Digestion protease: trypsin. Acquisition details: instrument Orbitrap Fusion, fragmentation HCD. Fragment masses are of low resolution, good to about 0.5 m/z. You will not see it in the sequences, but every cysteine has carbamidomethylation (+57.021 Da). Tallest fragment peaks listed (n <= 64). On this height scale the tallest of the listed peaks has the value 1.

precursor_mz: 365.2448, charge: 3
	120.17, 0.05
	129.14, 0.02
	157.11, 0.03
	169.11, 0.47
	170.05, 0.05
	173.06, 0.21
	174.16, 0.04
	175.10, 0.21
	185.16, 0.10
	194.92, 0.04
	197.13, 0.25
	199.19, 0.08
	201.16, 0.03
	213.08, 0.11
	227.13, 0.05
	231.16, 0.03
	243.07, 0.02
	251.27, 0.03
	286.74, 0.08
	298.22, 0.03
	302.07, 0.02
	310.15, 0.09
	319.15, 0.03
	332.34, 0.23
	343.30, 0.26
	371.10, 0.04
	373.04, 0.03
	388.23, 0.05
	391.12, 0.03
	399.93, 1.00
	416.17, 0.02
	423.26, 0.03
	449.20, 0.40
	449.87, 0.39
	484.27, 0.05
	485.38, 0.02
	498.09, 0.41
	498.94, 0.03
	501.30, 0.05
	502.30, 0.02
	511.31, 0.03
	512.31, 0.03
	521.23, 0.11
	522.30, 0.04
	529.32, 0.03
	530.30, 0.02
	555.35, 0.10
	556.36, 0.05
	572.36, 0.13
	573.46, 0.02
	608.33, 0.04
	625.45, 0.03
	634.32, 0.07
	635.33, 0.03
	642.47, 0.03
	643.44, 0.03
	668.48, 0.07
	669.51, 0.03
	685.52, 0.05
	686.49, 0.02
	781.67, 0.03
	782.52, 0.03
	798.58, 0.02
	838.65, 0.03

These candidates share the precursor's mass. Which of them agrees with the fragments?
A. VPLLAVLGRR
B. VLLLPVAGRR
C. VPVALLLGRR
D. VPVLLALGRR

Best fit: D
Number of matched b and y ions: 10 for A, 6 for B, 10 for C and 15 for D.

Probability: 99%
Interpreted peaks: 175.10 is y1 +R | 388.23 is y3 +GR | 501.30 is y4 +L | 572.36 is y5 +A | 286.74 is y5++ | 685.52 is y6 +L | 343.30 is y6++ | 798.58 is y7 +L | 399.93 is y7++ | 449.20 is y8++ +V | 498.09 is y9++ +P | 332.34 is y9+++ | 197.13 is b2 +VP | 484.27 is y4-NH3 | 555.35 is y5-NH3 | 169.11 is a2 | 485.38 is y4-NH3 isotope | 502.30 is y4 isotope | 573.46 is y5 isotope | 686.49 is y6 isotope